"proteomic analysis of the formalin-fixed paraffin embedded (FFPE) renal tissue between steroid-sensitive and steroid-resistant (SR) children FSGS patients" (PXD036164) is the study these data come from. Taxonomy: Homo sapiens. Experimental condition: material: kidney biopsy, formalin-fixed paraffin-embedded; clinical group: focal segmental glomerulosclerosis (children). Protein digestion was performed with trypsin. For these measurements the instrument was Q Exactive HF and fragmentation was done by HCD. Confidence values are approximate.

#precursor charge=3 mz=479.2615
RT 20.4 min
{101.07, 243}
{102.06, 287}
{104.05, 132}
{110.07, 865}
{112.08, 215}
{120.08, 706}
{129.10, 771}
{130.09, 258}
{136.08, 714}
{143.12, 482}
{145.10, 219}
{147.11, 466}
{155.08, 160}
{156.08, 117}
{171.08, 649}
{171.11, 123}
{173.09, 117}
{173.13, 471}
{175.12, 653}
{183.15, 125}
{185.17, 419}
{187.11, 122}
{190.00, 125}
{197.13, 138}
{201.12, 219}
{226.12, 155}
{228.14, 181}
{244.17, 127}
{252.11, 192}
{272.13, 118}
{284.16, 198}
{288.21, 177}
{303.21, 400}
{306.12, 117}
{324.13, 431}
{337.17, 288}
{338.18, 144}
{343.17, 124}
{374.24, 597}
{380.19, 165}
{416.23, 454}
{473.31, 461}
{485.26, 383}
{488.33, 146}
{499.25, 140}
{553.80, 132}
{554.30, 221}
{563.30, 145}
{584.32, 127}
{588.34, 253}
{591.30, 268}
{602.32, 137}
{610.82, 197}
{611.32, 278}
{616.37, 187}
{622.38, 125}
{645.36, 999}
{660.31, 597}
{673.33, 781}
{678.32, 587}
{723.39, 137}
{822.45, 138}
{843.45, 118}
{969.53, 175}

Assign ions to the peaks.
[(147.11, "y1"), (303.21, "y2"), (374.24, "y3"), (473.31, "y4"), (588.34, "y5"), (645.36, "y6"), (324.13, "b3"), (591.30, "b6"), (678.32, "b7"), (129.10, "y1-H2O"), (130.09, "y1-NH3"), (306.12, "b3-H2O"), (660.31, "b7-H2O"), (563.30, "a6"), (272.13, "internal-GDV"), (343.17, "internal-GDVA"), (102.06, "Imm-E"), (110.07, "Imm-H")]

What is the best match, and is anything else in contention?
- GEHPGLSIGDVAK(fo)K (highly likely)

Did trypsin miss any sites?
None present.